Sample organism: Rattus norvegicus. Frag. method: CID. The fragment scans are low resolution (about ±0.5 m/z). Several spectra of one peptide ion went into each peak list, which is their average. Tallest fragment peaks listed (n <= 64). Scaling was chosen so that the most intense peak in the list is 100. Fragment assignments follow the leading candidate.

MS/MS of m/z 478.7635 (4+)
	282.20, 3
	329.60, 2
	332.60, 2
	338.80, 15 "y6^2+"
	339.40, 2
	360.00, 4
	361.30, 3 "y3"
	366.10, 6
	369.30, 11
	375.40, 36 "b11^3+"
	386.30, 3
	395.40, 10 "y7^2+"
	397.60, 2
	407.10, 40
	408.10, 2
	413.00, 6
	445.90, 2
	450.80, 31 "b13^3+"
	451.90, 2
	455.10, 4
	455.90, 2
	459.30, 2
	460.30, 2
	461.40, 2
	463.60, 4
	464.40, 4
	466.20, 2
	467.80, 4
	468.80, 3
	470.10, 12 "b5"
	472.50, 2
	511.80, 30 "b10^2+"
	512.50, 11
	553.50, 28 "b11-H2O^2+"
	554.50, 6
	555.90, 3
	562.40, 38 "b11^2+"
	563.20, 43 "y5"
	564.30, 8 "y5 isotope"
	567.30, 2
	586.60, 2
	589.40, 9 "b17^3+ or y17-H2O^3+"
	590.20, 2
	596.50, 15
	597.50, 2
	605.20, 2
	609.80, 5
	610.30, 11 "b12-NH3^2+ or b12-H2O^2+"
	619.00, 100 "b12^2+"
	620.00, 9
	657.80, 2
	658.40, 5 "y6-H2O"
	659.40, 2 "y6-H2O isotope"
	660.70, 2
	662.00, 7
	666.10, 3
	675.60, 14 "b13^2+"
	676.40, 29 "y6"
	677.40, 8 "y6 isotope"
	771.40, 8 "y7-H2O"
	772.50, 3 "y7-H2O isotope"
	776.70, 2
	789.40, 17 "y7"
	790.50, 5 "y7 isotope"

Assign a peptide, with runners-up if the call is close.
1) KNGGLGHMNITLLSDLTK	0.99

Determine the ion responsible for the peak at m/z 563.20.
Peak m/z 563.20 -> y5: the last 5 residues (SDLTK), charge 1+.

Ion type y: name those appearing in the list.
y3, y5, y6 and y7.

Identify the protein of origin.
Thioredoxin-dependent peroxide reductase, mitochondrial (Prdx3, Q9Z0V6), residues 150 to 167.